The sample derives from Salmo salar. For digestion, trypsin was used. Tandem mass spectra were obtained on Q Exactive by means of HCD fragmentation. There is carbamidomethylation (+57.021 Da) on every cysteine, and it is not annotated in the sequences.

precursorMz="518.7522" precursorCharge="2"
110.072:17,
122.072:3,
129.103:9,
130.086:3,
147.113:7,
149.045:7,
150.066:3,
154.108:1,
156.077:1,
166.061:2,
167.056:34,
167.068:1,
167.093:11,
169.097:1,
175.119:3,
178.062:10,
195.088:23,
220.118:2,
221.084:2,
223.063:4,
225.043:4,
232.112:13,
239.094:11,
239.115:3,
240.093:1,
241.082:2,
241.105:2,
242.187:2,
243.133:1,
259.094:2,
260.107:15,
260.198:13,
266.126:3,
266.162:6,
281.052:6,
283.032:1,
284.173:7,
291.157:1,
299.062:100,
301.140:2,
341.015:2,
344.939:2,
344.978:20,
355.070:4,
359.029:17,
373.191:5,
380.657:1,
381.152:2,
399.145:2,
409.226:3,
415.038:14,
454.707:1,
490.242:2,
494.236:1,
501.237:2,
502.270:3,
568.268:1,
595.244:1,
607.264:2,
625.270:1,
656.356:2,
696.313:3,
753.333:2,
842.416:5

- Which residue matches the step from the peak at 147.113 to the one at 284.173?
  Measured gap 137.060 versus residue mass 137.059: a match to histidine (H).

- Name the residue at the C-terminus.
  Lysine (K).

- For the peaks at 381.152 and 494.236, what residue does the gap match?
  It works out to 113.084, which fits leucine or isoleucine (L/I) (residue mass 113.084).

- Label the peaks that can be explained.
  147.113 (y1), 284.173 (y2), 656.356 (y5), 842.416 (y7), 490.242 (y8++), 195.088 (b2), 266.126 (b3), 381.152 (b4), 494.236 (b5), 625.270 (b6), 753.333 (b7), 129.103 (y1-H2O), 130.086 (y1-NH3), 266.162 (y2-H2O), 607.264 (b6-H2O), 167.093 (a2), 110.072 (imm. H)

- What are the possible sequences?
    GHADLMQHK - high, 99%

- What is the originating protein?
  Betaine--homocysteine S-methyltransferase 1 (bhmt, A0A1S3LST5), residues 375 to 383.

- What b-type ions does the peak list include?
  b2, b3, b4, b5, b6 and b7.

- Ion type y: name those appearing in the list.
  y1, y2, y5, y7 and y8.

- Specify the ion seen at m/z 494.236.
  m/z 494.236: b5, the first 5 residues (GHADL), charge 1+.